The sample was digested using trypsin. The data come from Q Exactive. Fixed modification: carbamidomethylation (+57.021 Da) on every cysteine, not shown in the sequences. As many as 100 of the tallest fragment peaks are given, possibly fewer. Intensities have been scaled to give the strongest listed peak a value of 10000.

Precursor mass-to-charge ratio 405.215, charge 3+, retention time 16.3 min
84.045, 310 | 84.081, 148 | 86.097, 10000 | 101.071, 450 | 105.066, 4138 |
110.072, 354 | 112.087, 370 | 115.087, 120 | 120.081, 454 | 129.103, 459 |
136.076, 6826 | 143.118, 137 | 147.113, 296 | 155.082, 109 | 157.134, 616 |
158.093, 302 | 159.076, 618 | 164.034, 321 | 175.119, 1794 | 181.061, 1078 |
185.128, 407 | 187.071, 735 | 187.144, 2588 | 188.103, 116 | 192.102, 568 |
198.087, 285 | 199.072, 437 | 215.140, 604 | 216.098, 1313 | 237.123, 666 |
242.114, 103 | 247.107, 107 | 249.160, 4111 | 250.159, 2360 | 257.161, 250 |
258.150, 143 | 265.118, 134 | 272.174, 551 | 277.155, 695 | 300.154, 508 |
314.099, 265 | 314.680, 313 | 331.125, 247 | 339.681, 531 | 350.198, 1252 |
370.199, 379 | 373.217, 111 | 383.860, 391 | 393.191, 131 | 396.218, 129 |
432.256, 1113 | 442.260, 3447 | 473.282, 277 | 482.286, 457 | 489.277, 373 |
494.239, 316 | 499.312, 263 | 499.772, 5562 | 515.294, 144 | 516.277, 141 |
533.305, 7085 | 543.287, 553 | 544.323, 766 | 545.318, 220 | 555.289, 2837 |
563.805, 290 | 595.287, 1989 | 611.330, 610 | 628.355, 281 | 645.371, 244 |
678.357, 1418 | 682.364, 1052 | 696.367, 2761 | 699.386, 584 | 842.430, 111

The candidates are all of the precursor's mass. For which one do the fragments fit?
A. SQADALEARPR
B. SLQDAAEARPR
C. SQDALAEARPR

C, sequence SQDALAEARPR.

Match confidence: 99%
Peak assignments: imm L/I at 86.097 | y(9)++ at 499.772 | y(8)++ at 442.260 | y(10)-NH3++ at 555.289 | y(4)++ at 250.159 | y(1) at 175.119 | b(2) at 216.098 | y(6)++ at 350.198 | y(6)-NH3 at 682.364 | DA internal at 187.071 | DA-CO internal at 159.076 | AL-CO internal at 157.134 | y(5)-NH3 at 611.330 | y(6) at 699.386 | y(2) at 272.174 | DAL internal at 300.154 | y(4)-NH3 at 482.286 | imm Q at 101.071 | b(2)-NH3 at 199.072 | AL internal at 185.128 | imm R-NH3 at 112.087 | y(5)++ at 314.680 | imm E-H2O at 84.045 | y(1)-NH3 at 158.093 | y(10)++ at 563.805 | b(2)-H2O at 198.087 | y(5) at 628.355 | b(3)-NH3 at 314.099 | y(4) at 499.312 | b(3) at 331.125 | a(2) at 188.103